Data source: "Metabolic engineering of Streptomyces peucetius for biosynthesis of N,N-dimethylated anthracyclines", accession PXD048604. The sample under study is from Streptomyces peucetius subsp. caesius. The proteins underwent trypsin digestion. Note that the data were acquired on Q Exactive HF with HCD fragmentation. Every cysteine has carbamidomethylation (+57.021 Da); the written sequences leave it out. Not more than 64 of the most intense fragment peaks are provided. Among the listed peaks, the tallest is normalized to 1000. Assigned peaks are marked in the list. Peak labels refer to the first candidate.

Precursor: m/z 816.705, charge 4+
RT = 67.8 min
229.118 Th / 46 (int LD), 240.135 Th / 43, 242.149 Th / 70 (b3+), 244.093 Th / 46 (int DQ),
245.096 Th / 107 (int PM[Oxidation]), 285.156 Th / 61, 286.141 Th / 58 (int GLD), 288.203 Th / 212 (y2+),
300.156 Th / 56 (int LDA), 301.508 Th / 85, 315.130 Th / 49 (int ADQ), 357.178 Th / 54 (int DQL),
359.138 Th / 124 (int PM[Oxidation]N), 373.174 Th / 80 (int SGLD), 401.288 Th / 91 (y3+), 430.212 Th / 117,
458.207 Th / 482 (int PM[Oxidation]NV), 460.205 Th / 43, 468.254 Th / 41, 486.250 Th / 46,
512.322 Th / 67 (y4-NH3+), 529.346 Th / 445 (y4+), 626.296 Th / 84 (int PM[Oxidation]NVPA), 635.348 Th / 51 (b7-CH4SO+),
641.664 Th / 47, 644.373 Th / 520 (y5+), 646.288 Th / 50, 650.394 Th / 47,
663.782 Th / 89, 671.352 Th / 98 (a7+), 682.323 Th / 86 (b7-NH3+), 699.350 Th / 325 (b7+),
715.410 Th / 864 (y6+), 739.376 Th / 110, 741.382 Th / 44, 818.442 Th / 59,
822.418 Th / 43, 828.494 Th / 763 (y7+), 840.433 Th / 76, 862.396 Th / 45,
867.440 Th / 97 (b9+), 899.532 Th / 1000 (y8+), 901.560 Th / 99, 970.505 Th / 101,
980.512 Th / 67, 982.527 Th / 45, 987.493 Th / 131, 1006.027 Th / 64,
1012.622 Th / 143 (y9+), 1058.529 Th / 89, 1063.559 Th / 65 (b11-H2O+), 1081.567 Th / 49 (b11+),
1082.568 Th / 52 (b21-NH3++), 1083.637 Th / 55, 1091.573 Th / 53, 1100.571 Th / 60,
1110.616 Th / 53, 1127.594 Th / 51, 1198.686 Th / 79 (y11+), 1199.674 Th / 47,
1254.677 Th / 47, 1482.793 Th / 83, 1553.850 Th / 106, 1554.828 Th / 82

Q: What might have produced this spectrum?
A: AGIPM[Oxidation]NVPALTINKVCLSGLDAIALADQLIR 99%